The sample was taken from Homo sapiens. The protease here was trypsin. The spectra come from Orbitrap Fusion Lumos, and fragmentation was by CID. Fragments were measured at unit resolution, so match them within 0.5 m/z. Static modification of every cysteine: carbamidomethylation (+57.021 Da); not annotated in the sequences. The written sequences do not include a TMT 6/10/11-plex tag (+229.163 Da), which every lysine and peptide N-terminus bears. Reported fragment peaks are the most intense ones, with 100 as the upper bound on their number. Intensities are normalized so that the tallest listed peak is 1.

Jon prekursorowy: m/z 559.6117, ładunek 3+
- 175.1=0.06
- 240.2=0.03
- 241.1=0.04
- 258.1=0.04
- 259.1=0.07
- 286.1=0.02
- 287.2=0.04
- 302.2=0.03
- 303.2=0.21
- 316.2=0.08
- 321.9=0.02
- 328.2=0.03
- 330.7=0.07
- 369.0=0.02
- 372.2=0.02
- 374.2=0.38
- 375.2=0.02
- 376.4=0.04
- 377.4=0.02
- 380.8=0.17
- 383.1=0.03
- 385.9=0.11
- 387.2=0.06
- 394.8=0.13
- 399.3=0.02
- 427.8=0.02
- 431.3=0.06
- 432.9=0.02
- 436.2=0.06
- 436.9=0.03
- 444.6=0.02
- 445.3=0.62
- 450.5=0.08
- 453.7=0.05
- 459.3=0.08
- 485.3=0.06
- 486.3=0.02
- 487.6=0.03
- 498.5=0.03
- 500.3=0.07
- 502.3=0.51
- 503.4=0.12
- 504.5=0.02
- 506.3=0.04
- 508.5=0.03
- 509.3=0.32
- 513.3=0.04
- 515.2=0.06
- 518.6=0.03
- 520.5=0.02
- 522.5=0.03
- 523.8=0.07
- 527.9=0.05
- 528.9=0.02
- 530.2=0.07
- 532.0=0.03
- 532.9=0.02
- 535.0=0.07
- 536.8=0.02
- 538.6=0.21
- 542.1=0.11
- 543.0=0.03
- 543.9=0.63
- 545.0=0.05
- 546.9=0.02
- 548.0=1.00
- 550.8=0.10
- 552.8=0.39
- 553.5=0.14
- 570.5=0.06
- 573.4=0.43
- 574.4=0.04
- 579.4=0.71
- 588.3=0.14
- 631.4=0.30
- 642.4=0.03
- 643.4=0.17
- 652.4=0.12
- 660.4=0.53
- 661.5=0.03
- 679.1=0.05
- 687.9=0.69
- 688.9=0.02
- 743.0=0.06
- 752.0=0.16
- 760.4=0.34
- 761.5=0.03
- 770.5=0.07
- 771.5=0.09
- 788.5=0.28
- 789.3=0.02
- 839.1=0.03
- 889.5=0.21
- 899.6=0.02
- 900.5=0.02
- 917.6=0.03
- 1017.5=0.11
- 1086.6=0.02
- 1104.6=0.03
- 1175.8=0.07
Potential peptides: {"SWQEEQSAQAQR": 0.99}
Chemical formula: C67[13C]4H110N21[15N]O25 | Monoisotopic mass: 1675.8117 Da | Share of listed intensity explained: 63% | From protein: Calcium-binding and coiled-coil domain-containing protein 1 (CALCOCO1, Q9P1Z2) | Taxon: Homo sapiens | Residues the ladder does not order: S1-Q3
Peak labels: 175.1: y1, 303.2: y2, 316.2: b3++, 330.7: y6++, 374.2: y3, 375.2: y3 iso1, 380.8: b4++, 385.9: y7-H2O++, 394.8: y7++, 445.3: b5++, 450.5: y8-H2O++, 459.3: y8++, 502.3: y4, 509.3: b6++, 523.8: y9++, 543.9: b7-H2O++, 552.8: b7++, 573.4: y5, 574.4: y5 iso1, 631.4: b3, 643.4: b9-H2O++ or y6-NH3, 652.4: b9++, 660.4: y6, 661.5: y6 iso1, 687.9: b10++, 752.0: b11++, 760.4: b4, 761.5: b4 iso1, 771.5: y7-NH3, 788.5: y7, 789.3: y7 iso1, 889.5: b5, 917.6: y8, 1017.5: b6, 1086.6: b7-H2O, 1104.6: b7, 1175.8: b8